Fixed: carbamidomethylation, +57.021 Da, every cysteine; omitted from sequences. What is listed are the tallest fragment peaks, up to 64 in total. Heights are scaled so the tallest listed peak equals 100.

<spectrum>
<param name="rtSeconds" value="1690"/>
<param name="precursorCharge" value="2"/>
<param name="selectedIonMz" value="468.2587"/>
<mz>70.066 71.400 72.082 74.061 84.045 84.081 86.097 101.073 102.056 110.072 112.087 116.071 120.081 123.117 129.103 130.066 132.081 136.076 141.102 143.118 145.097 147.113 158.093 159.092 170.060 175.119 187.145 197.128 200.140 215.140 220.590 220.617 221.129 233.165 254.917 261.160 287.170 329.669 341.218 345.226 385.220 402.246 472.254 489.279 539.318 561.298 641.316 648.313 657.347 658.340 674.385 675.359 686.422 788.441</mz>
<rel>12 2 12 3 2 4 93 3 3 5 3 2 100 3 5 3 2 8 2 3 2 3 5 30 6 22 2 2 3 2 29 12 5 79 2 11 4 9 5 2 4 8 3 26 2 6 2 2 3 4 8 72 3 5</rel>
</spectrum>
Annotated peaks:
86.097	immonium L/I
112.087	immonium R-NH3
120.081	immonium F
158.093	y1-NH3
159.092	immonium W
175.119	y1
233.165	a2
261.160	b2
329.669	y6-NH3 2+
345.226	y3
385.220	y4-NH3
402.246	y4
472.254	y5-NH3
489.279	y5
648.313	b6
657.347	y6-H2O
675.359	y6
788.441	y7
Putative peptide: FIWSGGIR
How sure: confident, 99%
Next best: none in contention
PTMs: none
Elemental formula: C45H66N12O10
Intensity explained: 73%
Protein: 60s ribosomal protein L31, putative (BN1205_080490, B9Q1A7)
Location: 66-73
Protein's organism: Toxoplasma gondii
Stretches of unproven order: none

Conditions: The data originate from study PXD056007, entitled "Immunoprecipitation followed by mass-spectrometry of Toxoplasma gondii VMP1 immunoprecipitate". Source species: Toxoplasma gondii RH. Sample details: strain: RH TIR1; material: tachyzoites grown in human foreskin fibroblasts; genotype: VMP1 auxin-inducible degron, HA-tagged; treatment: no auxin (IAA); time: 48 h post-infection; extract: anti-HA immunoprecipitate. Digestion protease: trypsin. The spectra come from Q Exactive HF, and fragmentation was by HCD.